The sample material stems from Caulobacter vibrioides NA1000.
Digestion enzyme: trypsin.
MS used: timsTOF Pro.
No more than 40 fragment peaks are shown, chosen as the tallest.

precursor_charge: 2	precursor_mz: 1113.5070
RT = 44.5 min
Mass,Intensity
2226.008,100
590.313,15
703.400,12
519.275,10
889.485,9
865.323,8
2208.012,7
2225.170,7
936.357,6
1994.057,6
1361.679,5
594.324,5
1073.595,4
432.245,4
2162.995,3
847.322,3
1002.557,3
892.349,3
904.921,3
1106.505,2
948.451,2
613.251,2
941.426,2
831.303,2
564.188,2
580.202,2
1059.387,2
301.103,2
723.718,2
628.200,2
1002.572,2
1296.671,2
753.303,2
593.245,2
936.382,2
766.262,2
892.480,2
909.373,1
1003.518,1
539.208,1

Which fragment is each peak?
y4 = 432.245, y5 +S = 519.275, y6 +A = 590.313, y7 +L = 703.400, y8 +W = 889.485, y9 +L = 1002.557, y10 +A = 1073.595, y13 +AGC[+57.0215] = 1361.679, b5 = 580.202, b7 +EG = 766.262, b8 +V = 865.323, b9 +A = 936.357, b8-H2O = 847.322, parent = 2226.008

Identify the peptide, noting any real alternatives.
{"EDTSM[+15.9949]EGVAGC[+57.0215]ALWLASDLGK": "very high, 99%"}

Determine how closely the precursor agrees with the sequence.
The calculated m/z equals 1113.5063; accordingly, the error equals +0.6 ppm.

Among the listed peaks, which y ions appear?
y4, y5, y6, y7, y8, y9, y10 and y13.